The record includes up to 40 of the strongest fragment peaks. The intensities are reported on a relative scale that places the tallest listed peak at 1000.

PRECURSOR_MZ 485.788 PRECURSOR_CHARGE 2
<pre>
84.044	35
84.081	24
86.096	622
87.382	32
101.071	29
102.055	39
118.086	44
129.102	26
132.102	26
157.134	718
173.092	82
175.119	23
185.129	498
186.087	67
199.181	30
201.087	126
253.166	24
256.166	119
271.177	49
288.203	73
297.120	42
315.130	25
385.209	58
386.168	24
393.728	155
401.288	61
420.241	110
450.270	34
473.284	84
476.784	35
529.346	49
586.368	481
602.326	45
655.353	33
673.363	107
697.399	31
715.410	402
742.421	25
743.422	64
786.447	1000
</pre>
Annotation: 132.102 y1; 288.203 y2; 401.288 y3; 529.346 y4; 586.368 y5; 715.410 y6; 786.447 y7; 393.728 y7²⁺; 450.270 y8²⁺; 185.129 b2; 256.166 b3; 385.209 b4; 420.241 b8²⁺; 271.177 y2-NH3; 697.399 y6-H2O; 157.134 a2; 476.784 precursor-H2O²⁺; 173.092 internal AE-CO; 186.087 internal GQ; 201.087 internal AE; 297.120 internal EGQ-H2O; 315.130 internal EGQ; 386.168 internal AEGQ; 84.044 imm. E-H2O; 86.096 imm. L/I; 101.071 imm. Q; 102.055 imm. E
Rank 1: ALAEGQLRL, probability 0.99
Modifications: none
Intensity explained: 90%
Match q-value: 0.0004
Taxon: Homo sapiens
Order not shown by the fragments: none

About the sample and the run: Species sampled: Homo sapiens. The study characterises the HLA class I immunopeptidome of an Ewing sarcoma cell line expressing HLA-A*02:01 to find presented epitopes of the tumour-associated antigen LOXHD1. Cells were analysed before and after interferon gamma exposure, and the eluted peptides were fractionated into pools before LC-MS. Sample conditions: run type: fraction series; strain: SK-N-MC expressing HLA-A*02:01; material: cells; health: Ewing sarcoma; treatment: interferon gamma; dose: 100 IU/mL; time: 24 h; extract: HLA class I peptides (bb7.2 immunoprecipitation); fraction: 10. Was there a digestion step? No, the peptides were measured without protease treatment. Instrument: Orbitrap Fusion; fragmentation: HCD.